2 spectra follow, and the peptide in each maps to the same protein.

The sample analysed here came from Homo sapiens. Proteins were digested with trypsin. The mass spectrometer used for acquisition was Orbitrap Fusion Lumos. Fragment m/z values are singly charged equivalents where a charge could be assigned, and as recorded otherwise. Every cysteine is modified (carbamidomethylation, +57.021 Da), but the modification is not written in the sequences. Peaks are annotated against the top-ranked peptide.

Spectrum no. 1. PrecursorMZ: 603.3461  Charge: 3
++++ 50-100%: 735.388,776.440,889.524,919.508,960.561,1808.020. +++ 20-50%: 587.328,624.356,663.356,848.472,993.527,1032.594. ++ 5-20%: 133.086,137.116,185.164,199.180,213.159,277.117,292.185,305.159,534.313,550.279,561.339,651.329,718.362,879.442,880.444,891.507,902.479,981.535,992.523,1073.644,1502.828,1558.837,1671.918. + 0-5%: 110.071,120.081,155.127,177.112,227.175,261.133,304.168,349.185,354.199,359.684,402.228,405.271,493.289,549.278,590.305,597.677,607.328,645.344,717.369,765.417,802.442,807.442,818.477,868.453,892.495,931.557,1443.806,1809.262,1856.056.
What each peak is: 110.071 -> imm H | 137.116 -> y1-H2O | 155.127 -> y1 | 199.180 -> int(LI-CO) | 227.175 -> int(LI) | 292.185 -> y2 | 304.168 -> b6++ | 359.684 -> b7-NH3++ | 405.271 -> y3 | 493.289 -> b5 | 534.313 -> y4 | 590.305 -> b6-NH3 | 597.677 -> p-NH3+++ | 607.328 -> b6 | 645.344 -> y5-H2O | 663.356 -> y5 | 718.362 -> b7-NH3 | 735.388 -> b7 | 776.440 -> y6 | 848.472 -> b8 | 889.524 -> y7 | 902.479 -> b9-NH3 | 919.508 -> b9 | 960.561 -> y8 | 1032.594 -> b10 | 1073.644 -> y9 | 1443.806 -> y13 | 1558.837 -> y14 | 1671.918 -> y15 | 1808.020 -> p
Matches:
* K[Label:13C(6)15N(2)]LDAGNQLALIEELHK[Label:13C(6)15N(2)]	99%

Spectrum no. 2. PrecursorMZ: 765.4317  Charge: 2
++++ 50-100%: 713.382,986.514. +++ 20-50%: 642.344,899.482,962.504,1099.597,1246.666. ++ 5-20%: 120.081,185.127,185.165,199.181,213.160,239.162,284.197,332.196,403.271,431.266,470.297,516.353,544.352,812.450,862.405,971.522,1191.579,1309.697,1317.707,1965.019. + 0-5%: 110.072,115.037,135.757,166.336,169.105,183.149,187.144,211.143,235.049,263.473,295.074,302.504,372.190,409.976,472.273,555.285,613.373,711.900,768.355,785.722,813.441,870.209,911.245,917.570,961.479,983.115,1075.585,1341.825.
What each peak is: 120.081 -> imm F | 185.127 -> y1 | 185.165 -> a2 | 213.160 -> b2 | 284.197 -> b3 | 332.196 -> int(LAF) | 403.271 -> a4 | 431.266 -> b4 | 470.297 -> y4 | 516.353 -> a5 | 544.352 -> b5 | 613.373 -> b6-H2O | 642.344 -> y6 | 713.382 -> y7 | 812.450 -> y8 | 899.482 -> y9 | 986.514 -> y10 | 1099.597 -> y11 | 1246.666 -> y12 | 1317.707 -> y13
Matches:
* VLAFLSSVAGDALTR[Label:13C(6)15N(4)]	99%

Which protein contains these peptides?
Stalled ribosome sensor GCN1 (GCN1, Q92616).